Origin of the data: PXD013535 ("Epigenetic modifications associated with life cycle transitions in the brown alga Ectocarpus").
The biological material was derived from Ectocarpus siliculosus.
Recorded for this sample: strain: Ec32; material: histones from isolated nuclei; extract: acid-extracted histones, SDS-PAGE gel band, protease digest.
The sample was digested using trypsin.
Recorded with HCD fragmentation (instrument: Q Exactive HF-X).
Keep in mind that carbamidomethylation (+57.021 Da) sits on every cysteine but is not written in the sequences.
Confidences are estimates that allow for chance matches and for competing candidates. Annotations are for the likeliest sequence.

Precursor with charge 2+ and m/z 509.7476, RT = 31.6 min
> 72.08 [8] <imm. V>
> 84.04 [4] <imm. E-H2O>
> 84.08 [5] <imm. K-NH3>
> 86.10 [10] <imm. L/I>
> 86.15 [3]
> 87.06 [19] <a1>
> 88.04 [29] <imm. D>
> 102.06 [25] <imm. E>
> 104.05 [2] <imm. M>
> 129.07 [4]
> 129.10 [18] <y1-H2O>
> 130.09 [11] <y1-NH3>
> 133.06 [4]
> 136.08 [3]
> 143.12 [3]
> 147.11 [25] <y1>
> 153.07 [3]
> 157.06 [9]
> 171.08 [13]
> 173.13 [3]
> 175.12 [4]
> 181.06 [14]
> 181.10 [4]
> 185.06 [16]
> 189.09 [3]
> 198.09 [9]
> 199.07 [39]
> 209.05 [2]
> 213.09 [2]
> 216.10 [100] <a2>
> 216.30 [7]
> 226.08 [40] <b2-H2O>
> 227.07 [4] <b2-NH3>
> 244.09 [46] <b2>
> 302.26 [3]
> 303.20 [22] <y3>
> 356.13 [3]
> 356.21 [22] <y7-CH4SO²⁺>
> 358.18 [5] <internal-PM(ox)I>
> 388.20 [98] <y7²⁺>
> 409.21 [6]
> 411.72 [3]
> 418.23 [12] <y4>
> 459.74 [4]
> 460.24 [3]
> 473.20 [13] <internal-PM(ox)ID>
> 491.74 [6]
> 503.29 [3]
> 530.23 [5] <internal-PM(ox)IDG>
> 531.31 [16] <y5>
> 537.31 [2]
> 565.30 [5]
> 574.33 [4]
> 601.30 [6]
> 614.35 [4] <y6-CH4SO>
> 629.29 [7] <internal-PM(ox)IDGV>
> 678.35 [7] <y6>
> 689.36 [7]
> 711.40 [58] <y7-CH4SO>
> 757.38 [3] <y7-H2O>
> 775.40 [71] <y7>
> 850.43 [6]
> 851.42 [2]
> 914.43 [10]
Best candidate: NEPM(ox)IDGVK
P(correct): 99%
Alternatives: none in contention
Modifications: oxidation on M4; Chemical formula: C42H71N11O16S; Precursor error: +0.5 ppm; Cleavages seen: 6 of 8; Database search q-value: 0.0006; Source protein: protochlorophyllide reductase (POR, D8LBZ8); Position in protein: 251-259; Species: Ectocarpus siliculosus; Order not shown by the fragments: N1-E2, G7-V8